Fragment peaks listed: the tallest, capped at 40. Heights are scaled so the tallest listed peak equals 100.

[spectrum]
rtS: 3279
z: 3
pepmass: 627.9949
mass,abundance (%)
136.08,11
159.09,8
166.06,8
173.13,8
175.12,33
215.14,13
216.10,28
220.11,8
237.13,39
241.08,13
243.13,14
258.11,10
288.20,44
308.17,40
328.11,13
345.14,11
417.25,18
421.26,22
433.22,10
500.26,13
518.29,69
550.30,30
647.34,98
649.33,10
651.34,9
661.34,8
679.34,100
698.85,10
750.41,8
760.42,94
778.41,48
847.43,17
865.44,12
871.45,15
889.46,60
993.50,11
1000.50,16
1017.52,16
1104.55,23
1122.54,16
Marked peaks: 175.12 y(1) +R, 288.20 y(2) +L, 417.25 y(3) +Q[Deamidated], 518.29 y(4) +T, 647.34 y(5) +E, 760.42 y(6) +L, 889.46 y(7) +E, 1017.52 y(8) +Q, 1104.55 y(9) +S, 237.13 b(2) +VH, 308.17 b(3) +A, 421.26 b(4) +L, 550.30 b(5) +E, 679.34 b(6) +Q[Deamidated], 778.41 b(7) +V, 865.44 b(8) +S, 433.22 b(8)^2, 993.50 b(9) +Q, 1122.54 b(10) +E, 871.45 y(7)-H2O, 1000.50 y(8)-NH3, 500.26 y(8)-H2O^2, 661.34 b(6)-H2O, 847.43 b(8)-H2O, 651.34 a(6), 750.41 a(7), 215.14 int. LE-CO, 216.10 int. SQ, 243.13 int. LE, 258.11 int. QE, 345.14 int. SQE
Sequences that fit: {"VHALEQ[Deamidated]VSQELETQ[Deamidated]LR": "almost certain"}
Mods: deamidation on Q6 and deamidation on Q14; Theoretical neutral mass: 1880.9480 Da; Share of listed intensity explained: 91%; Backbone bonds with an ion: 14 of 15; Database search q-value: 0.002; Species: Homo sapiens; Measured neutral mass: 1880.963 Da; Order taken from the database: V1-H2

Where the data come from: Organism of origin: Homo sapiens. The sample: material: lens fiber cells; extract: urea-insoluble fraction; lens region: cortex. Digested with trypsin. Instrument and fragmentation method: Q Exactive, HCD.